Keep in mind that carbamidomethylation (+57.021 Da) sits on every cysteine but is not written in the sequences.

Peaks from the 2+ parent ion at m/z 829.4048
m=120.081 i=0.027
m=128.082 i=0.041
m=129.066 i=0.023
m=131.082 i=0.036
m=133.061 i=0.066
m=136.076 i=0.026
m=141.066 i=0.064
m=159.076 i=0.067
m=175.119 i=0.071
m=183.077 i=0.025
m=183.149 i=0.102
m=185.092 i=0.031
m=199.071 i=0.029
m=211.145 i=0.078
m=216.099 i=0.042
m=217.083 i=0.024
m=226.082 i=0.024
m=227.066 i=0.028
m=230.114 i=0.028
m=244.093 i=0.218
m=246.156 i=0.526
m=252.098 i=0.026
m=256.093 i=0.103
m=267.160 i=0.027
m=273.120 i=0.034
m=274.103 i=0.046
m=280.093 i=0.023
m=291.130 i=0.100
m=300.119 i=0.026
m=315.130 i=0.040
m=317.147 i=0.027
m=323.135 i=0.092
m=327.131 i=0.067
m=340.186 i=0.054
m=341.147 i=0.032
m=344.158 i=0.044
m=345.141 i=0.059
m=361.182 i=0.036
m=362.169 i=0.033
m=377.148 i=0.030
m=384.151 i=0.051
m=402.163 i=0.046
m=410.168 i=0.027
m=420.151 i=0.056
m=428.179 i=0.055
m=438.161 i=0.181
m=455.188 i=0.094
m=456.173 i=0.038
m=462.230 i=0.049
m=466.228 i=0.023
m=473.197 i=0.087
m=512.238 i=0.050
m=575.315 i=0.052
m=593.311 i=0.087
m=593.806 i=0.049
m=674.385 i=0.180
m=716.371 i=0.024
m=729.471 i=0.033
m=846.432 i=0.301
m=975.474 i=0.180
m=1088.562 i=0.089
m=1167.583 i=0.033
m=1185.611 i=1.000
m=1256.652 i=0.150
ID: GTDQAPLEGDVITDAR
Conf.: 99%
PTMs: none | Molecular formula: C68H112N20O28 | Theoretical neutral mass: 1656.7955 Da | Matched intensity: 77% | From protein: Multifunctional fusion protein (secD, A0A918PQD5) | Species: Echinicola pacifica | Neutral mass: 1656.795 Da
Annotated peaks: 175.119 [y1], 246.156 [y2], 361.182 [y3], 462.230 [y4], 575.315 [y5], 674.385 [y6], 846.432 [y8], 975.474 [y9], 1088.562 [y10], 1185.611 [y11], 593.311 [y11++], 1256.652 [y12], 159.076 [b2], 274.103 [b3], 402.163 [b4], 473.197 [b5], 344.158 [y3-NH3], 141.066 [b2-H2O], 256.093 [b3-H2O], 384.151 [b4-H2O], 455.188 [b5-H2O], 456.173 [b5-NH3], 131.082 [a2], 183.149 [PL-CO internal], 199.071 [TD-H2O internal], 211.145 [PL internal], 216.099 [DQ-CO internal], 217.083 [TD internal], 244.093 [DQ internal], 315.130 [DQA internal], 327.131 [TDQ-H2O internal], 340.186 [PLE internal], 345.141 [TDQ internal], 512.238 [PLEGD internal]

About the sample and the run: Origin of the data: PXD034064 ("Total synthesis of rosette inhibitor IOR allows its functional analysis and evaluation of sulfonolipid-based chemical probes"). The digestion used trypsin.